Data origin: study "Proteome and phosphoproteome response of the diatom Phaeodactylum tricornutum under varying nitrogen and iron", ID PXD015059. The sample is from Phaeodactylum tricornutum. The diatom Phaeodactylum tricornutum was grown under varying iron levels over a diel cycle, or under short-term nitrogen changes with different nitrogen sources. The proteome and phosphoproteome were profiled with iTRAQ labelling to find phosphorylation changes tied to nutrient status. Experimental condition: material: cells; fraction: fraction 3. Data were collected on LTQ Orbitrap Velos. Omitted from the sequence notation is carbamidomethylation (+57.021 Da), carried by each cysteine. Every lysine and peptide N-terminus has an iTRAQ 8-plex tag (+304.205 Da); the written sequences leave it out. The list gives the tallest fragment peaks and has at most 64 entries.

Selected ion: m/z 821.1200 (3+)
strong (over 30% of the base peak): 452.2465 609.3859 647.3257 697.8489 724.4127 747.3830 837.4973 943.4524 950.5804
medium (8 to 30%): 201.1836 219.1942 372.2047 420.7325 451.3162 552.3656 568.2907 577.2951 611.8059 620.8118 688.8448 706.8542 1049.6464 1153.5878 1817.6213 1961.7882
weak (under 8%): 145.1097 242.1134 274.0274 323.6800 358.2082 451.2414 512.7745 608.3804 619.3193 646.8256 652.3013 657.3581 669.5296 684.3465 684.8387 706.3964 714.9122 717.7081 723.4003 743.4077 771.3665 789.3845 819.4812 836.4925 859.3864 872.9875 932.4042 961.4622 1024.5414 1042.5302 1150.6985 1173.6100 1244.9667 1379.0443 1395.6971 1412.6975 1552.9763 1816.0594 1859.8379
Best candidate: M(ox)PPPPPSESATVLIDGTK
Estimated probability: 0.99
Elemental formula: C95[13C]14H181N25[15N]2O34S
Calculated monoisotopic mass: 2460.3395 Da
Error: -0.6 ppm
Measured neutral mass: 2460.338 Da
Residues the ladder does not order: P5-S7, S9-A10
Ions assigned: 451.3162 -> y1, 552.3656 -> y2, 609.3859 -> y3, 724.4127 -> y4, 837.4973 -> y5, 950.5804 -> y6, 1049.6464 -> y7, 1150.6985 -> y8, 452.2465 -> b1, 743.4077 -> b4, 1024.5414 -> b7, 1153.5878 -> b8, 1412.6975 -> b11, 706.3964 -> y4-H2O, 819.4812 -> y5-H2O